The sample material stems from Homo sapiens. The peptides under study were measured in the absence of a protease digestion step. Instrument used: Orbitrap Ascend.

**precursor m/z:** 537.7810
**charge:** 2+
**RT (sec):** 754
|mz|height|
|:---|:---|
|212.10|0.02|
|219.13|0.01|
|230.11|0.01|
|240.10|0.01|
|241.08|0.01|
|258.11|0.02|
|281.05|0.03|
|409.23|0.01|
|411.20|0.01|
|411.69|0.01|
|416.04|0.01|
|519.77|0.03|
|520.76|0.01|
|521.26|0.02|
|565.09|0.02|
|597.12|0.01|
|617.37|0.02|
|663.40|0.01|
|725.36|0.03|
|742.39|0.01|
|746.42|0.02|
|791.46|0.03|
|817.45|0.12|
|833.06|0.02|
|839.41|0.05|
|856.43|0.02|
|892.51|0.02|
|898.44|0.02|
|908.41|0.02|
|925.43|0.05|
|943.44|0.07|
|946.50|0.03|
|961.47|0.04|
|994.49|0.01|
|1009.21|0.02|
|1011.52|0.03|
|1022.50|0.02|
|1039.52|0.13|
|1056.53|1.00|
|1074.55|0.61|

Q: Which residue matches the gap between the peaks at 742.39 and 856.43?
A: The peaks are 114.04 apart, matching asparagine (N) with residue mass 114.04.

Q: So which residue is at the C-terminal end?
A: L/I = leucine or isoleucine.

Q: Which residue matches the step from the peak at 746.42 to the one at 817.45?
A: The gap equals 71.03 and corresponds to alanine (A), which has a residue mass of 71.04.

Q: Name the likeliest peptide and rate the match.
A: QEAERKNSL
Confidence in the match: high
Not ruled out: none close

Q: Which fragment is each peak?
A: 219.13 y2 | 617.37 y5 | 746.42 y6 | 817.45 y7 | 409.23 y7(2+) | 946.50 y8 | 258.11 b2 | 742.39 b6 | 856.43 b7 | 240.10 b2-H2O | 241.08 b2-NH3 | 725.36 b6-NH3 | 839.41 b7-NH3 | 230.11 a2 | 1074.55 precursor